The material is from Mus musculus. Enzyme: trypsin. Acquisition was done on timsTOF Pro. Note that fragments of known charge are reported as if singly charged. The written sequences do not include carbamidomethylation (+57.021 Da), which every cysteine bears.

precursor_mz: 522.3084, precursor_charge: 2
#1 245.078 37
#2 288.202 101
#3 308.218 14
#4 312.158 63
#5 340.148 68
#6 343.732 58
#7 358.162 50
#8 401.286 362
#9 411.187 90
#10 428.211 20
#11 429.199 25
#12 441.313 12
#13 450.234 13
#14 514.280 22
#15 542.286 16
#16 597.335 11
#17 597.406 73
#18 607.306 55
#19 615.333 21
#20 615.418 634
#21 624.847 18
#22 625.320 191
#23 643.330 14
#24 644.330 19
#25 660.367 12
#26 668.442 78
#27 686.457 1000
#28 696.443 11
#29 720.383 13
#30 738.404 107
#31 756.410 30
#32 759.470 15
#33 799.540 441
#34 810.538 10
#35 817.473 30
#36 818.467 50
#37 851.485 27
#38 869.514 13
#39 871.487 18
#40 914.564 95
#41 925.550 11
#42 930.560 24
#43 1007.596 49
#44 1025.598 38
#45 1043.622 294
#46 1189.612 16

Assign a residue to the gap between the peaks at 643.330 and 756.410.
Peak-to-peak difference 113.080; matches leucine or isoleucine (L/I), residue mass 113.084.

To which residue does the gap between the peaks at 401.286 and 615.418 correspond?
The interval measures 214.132 and matches lysine (K) with hydroxyisobutyrylation, residue mass 214.132.

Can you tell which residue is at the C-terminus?
Arginine (R).

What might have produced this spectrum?
EDIAK[hydroxyisobutyryl]LLR - 85%

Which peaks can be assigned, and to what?
245.078	b2
288.202	y2
308.218	y4²⁺
340.148	b3-H2O
343.732	y5²⁺
358.162	b3
401.286	y3
411.187	b4-H2O
429.199	b4
597.406	y4-H2O
615.333	a5
615.418	y4
625.320	b5-H2O
643.330	b5
686.457	y5
738.404	b6-H2O
756.410	b6
799.540	y6
851.485	b7-H2O
869.514	b7
914.564	y7

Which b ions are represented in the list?
b2, b3, b4, b5, b6 and b7.